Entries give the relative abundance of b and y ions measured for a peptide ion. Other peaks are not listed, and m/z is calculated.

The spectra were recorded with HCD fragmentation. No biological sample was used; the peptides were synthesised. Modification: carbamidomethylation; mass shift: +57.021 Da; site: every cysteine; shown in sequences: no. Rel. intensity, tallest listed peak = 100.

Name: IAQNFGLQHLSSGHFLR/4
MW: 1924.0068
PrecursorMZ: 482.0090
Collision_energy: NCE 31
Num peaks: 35
175.119 21 y(1)
185.128 41 b(2)
286.669 13 y(4)++
288.203 12 y(2)
313.187 5 b(3)
315.180 5 y(5)++
351.858 6 y(9)+++
358.696 7 y(6)++
394.544 2 y(10)+++
402.212 14 y(7)++
427.230 5 b(4)
432.239 13 y(11)+++
435.271 35 y(3)
451.246 24 y(12)+++
458.754 17 y(8)++
500.269 21 y(13)+++
527.283 64 y(9)++
538.283 4 y(14)+++
572.330 11 y(4)
574.298 5 b(5)
584.306 4 b(16)+++
591.312 18 y(10)++
629.352 18 y(5)
631.320 6 b(6)
647.854 14 y(11)++
676.365 87 y(12)++
716.384 30 y(6)
745.879 1 b(14)++
749.899 43 y(13)++
803.416 100 y(7)
806.921 56 y(14)++
916.500 47 y(8)
1053.559 25 y(9)
1181.617 6 y(10)
1351.723 1 y(12)

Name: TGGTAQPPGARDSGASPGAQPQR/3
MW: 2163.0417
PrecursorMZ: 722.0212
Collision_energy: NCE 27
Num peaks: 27
159.076 2 b(2)
216.098 2 b(3)
317.146 4 b(4)
377.204 5 y(7)++
388.183 4 b(5)
400.230 1 y(3)
420.720 2 y(8)++
516.241 9 b(6)
613.294 1 b(7)
656.347 1 y(6)
662.816 1 b(15)++
663.829 1 y(13)++
699.348 1 y(14)++
706.332 2 b(16)++
710.347 3 b(8)
727.858 1 y(15)++
753.400 4 y(7)
776.385 7 y(16)++
824.911 100 y(17)++
840.432 1 y(8)
888.940 13 y(18)++
924.459 8 y(19)++
974.983 1 y(20)++
1003.494 2 y(21)++
1032.004 1 y(22)++
1055.523 1 y(11)
1411.656 1 b(16)

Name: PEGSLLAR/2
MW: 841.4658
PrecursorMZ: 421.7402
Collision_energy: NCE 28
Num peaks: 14
175.119 6 y(1)
227.103 31 b(2)
246.156 3 y(2)
284.124 6 b(3)
359.240 7 y(3)
371.156 3 b(4)
373.214 1 y(7)++
472.324 6 y(4)
484.240 1 b(5)
559.356 6 y(5)
597.324 1 b(6)
616.378 100 y(6)
668.361 1 b(7)
745.420 71 y(7)

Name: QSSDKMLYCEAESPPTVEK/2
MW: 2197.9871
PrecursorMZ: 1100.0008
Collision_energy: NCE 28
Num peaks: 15
276.155 7 y(2)
573.324 11 y(5)
670.377 100 y(6)
677.292 10 b(6)
757.409 33 y(7)
790.376 26 b(7)
886.452 9 y(8)
891.426 30 y(15)++
953.440 27 b(8)
957.489 12 y(9)
992.456 9 y(17)++
1086.531 10 y(10)
1246.562 32 y(11)
1409.625 15 y(12)
1529.625 10 b(13)

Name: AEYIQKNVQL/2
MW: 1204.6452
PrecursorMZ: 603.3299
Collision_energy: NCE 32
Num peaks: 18
132.102 18 y(1)
201.087 100 b(2)
260.160 19 y(2)
364.150 80 b(3)
367.198 3 b(6)++
424.219 7 b(7)++
473.272 4 y(4)
473.753 4 b(8)++
477.234 13 b(4)
601.367 37 y(5)
605.293 9 b(5)
729.425 43 y(6)
733.388 8 b(6)
842.509 21 y(7)
847.431 39 b(7)
946.499 27 b(8)
1005.573 16 y(8)
1074.558 2 b(9)

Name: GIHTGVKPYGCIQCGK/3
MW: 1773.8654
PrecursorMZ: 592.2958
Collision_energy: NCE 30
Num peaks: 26
147.113 16 y(1)
171.113 8 b(2)
204.134 17 y(2)
308.172 54 b(3)
364.165 27 y(3)
395.732 6 b(8)++
409.219 24 b(4)
466.241 7 b(5)
477.264 9 b(9)++
492.223 12 y(4)
493.215 7 y(8)++
541.742 52 y(9)++
565.309 20 b(6)
585.790 7 b(11)++
605.308 12 y(5)
605.789 26 y(10)++
642.332 7 b(12)++
655.323 7 y(11)++
683.834 50 y(12)++
693.404 6 b(7)
734.358 100 y(13)++
765.338 14 y(6)
802.887 28 y(14)++
822.360 31 y(7)
985.423 13 y(8)
1082.476 38 y(9)

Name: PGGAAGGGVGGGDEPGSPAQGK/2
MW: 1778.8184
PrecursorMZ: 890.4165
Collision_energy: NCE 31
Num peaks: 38
147.113 5 y(1)
155.081 5 b(2)
204.134 26 y(2)
212.103 18 b(3)
283.140 38 b(4)
332.193 19 y(3)
354.177 35 b(5)
403.230 9 y(4)
411.199 13 b(6)
468.220 7 b(7)
500.283 100 y(5)
525.242 17 b(8)
587.315 11 y(6)
624.310 37 b(9)
644.336 7 y(7)
681.331 6 b(10)
738.353 4 b(11)
741.389 91 y(8)
749.350 2 y(18)++
795.374 4 b(12)
813.379 5 y(20)++
841.890 3 y(21)++
870.432 19 y(9)
910.401 25 b(13)
985.458 4 y(10)
1039.444 35 b(14)
1042.480 8 y(11)
1099.501 14 y(12)
1156.523 49 y(13)
1193.518 3 b(16)
1255.591 8 y(14)
1280.550 22 b(17)
1312.613 11 y(15)
1369.634 12 y(16)
1426.656 27 y(17)
1448.640 8 b(19)
1497.693 11 y(18)
1576.699 4 b(20)

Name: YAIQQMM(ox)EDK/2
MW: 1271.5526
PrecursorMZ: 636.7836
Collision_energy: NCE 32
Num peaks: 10
147.113 25 y(1)
235.108 100 b(2)
262.140 9 y(2)
348.192 11 b(3)
538.218 22 y(4)
669.258 26 y(5)
797.317 43 y(6)
925.375 35 y(7)
1038.459 32 y(8)
1109.497 16 y(9)

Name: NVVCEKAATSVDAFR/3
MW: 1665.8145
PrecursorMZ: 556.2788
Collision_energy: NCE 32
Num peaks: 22
175.119 9 y(1)
214.119 42 b(2)
313.187 9 b(3)
322.187 3 y(2)
393.224 27 y(3)
508.251 33 y(4)
533.288 13 y(10)++
597.809 8 y(11)++
607.320 14 y(5)
637.806 2 b(12)++
677.825 60 y(12)++
694.352 25 y(6)
727.359 100 y(13)++
776.893 3 y(14)++
795.400 25 y(7)
801.392 4 b(7)
866.437 30 y(8)
872.429 3 b(8)
937.474 37 y(9)
973.477 3 b(9)
1065.569 9 y(10)
1194.611 9 y(11)

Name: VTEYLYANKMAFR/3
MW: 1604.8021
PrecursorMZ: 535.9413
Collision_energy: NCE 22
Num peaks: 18
175.119 1 y(1)
201.123 20 b(2)
322.187 1 y(2)
330.166 1 b(3)
383.705 1 y(6)++
393.224 2 y(3)
419.224 2 y(7)++
493.229 1 b(4)
500.755 8 y(8)++
524.265 4 y(4)
557.297 11 y(9)++
606.313 1 b(5)
638.829 30 y(10)++
703.350 100 y(11)++
753.874 66 y(12)++
766.403 1 y(6)
837.440 2 y(7)
1000.503 2 y(8)

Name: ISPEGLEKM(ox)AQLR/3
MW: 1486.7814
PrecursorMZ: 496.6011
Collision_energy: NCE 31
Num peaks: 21
175.119 7 y(1)
201.123 25 b(2)
288.203 3 y(2)
317.671 2 y(5)++
381.718 4 y(6)++
416.262 3 y(3)
446.239 4 y(7)++
484.240 1 b(5)
487.299 11 y(4)
502.781 2 y(8)++
531.292 36 y(9)++
595.814 27 y(10)++
600.800 2 b(11)++
634.334 9 y(5)
644.340 100 y(11)++
687.856 42 y(12)++
762.429 6 y(6)
891.472 6 y(7)
1004.556 1 y(8)
1061.577 4 y(9)
1190.620 2 y(10)

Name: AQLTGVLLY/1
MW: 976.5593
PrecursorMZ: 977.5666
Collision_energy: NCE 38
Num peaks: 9
182.081 3 y(1)
200.103 100 b(2)
295.165 10 y(2)
313.187 33 b(3)
414.235 5 b(4)
471.256 13 b(5)
570.325 14 b(6)
665.387 5 y(6)
683.409 2 b(7)

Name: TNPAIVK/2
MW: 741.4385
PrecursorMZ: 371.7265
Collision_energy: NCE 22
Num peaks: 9
147.113 9 y(1)
216.098 37 b(2)
246.181 6 y(2)
264.181 18 y(5)++
359.265 2 y(3)
384.188 3 b(4)
430.302 3 y(4)
527.355 100 y(5)
641.398 2 y(6)

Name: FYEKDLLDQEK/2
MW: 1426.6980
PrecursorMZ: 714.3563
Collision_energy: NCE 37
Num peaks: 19
147.113 45 y(1)
276.155 26 y(2)
311.139 57 b(2)
404.214 32 y(3)
440.182 13 b(3)
494.769 15 y(8)++
519.241 78 y(4)
559.290 4 y(9)++
632.325 58 y(5)
640.822 14 y(10)++
683.304 25 b(5)
745.409 48 y(6)
796.388 15 b(6)
860.436 100 y(7)
909.472 11 b(7)
988.531 61 y(8)
1024.499 12 b(8)
1117.573 57 y(9)
1280.637 4 y(10)